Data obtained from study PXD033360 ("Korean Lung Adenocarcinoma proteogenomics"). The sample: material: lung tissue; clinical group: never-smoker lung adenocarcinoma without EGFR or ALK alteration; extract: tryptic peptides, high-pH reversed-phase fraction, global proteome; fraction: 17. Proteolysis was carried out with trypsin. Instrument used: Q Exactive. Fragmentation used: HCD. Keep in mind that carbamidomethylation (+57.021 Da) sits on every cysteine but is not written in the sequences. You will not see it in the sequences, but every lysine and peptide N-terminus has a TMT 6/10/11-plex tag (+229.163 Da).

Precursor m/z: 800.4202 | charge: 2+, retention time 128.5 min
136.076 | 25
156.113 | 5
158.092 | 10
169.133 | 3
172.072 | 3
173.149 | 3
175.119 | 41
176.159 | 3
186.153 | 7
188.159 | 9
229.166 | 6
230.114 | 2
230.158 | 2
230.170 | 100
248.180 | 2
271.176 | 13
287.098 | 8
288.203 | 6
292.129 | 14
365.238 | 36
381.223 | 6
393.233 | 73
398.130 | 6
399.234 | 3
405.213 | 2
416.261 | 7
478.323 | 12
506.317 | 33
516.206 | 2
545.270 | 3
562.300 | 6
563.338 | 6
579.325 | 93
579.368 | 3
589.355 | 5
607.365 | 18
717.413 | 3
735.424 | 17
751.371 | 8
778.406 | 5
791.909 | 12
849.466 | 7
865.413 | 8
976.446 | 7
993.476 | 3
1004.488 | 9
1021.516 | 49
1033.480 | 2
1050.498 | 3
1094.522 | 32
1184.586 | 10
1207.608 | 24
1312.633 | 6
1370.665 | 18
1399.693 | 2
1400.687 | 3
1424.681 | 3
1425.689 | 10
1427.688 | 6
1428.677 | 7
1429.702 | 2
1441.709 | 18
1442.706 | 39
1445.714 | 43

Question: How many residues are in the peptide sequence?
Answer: A total of 11 residues.

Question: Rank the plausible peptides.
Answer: YITQNGDYQLR [99%]

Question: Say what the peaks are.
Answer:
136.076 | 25 [immonium Y]
156.113 | 5 [?]
158.092 | 10 [y1-NH3+]
169.133 | 3 [?]
172.072 | 3 [int NG]
173.149 | 3 [?]
175.119 | 41 [y1+]
176.159 | 3 [?]
186.153 | 7 [?]
188.159 | 9 [?]
229.166 | 6 [?]
230.114 | 2 [int TQ]
230.158 | 2 [?]
230.170 | 100 [cleaved tag]
248.180 | 2 [?]
271.176 | 13 [y2-NH3+]
287.098 | 8 [int NGD]
288.203 | 6 [y2+]
292.129 | 14 [int YQ]
365.238 | 36 [a1+]
381.223 | 6 [?]
393.233 | 73 [b1+]
398.130 | 6 [?]
399.234 | 3 [y3-NH3+]
405.213 | 2 [int YQL]
416.261 | 7 [y3+]
478.323 | 12 [a2+]
506.317 | 33 [b2+]
516.206 | 2 [?]
545.270 | 3 [?]
562.300 | 6 [y4-NH3+]
563.338 | 6 [?]
579.325 | 93 [y4+]
579.368 | 3 [a3+]
589.355 | 5 [b3-H2O+]
607.365 | 18 [b3+]
717.413 | 3 [b4-H2O+]
735.424 | 17 [b4+]
751.371 | 8 [y6+]
778.406 | 5 [?]
791.909 | 12 [precursor-NH3++]
849.466 | 7 [b5+]
865.413 | 8 [y7+]
976.446 | 7 [y8-NH3+]
993.476 | 3 [y8+]
1004.488 | 9 [b7-NH3+]
1021.516 | 49 [b7+]
1033.480 | 2 [?]
1050.498 | 3 [?]
1094.522 | 32 [y9+]
1184.586 | 10 [b8+]
1207.608 | 24 [y10+]
1312.633 | 6 [b9+]
1370.665 | 18 [?]
1399.693 | 2 [?]
1400.687 | 3 [?]
1424.681 | 3 [?]
1425.689 | 10 [?]
1427.688 | 6 [?]
1428.677 | 7 [?]
1429.702 | 2 [?]
1441.709 | 18 [?]
1442.706 | 39 [?]
1445.714 | 43 [?]